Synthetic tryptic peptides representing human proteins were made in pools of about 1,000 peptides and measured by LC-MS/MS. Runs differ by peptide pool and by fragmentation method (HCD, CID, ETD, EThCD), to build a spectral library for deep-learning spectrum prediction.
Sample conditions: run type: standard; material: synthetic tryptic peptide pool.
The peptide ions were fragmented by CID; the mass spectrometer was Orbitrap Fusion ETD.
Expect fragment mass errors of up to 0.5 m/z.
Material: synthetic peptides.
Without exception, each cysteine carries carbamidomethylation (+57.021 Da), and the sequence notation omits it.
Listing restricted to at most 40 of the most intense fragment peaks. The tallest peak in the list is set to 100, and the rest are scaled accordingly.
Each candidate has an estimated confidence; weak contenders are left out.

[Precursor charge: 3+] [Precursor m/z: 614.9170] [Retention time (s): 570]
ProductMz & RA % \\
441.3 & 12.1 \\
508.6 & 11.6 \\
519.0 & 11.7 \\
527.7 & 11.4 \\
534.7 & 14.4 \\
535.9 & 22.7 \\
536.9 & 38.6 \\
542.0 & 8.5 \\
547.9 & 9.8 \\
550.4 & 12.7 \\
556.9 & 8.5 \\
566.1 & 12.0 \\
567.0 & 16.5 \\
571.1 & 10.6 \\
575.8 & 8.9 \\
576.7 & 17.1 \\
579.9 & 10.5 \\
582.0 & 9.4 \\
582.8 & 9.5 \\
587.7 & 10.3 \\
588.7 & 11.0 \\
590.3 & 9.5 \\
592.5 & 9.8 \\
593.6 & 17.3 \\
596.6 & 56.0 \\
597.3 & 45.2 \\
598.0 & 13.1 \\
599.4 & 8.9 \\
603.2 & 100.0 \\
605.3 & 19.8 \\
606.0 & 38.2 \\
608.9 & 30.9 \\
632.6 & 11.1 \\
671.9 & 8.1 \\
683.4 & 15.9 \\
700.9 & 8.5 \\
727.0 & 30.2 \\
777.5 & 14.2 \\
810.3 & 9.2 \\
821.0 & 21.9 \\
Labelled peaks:
mz,ion
810.3,y9
441.3,y10^2
727.0,y15^2
777.5,y16^2
821.0,y17^2
603.2,b13^2
536.9,b11-H2O^2
608.9,precursor-H2O^3
Leading candidate: DSSTM(ox)SHTVAGGGSGDHSH
ID confidence: 90%
Competing matches: n/a
PTMs: oxidation on M5; Share of listed intensity explained: 34%; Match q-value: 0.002; Termini: one end was not made by the enzyme; Order not shown by the fragments: D1-S2, M5-V9, S14-H19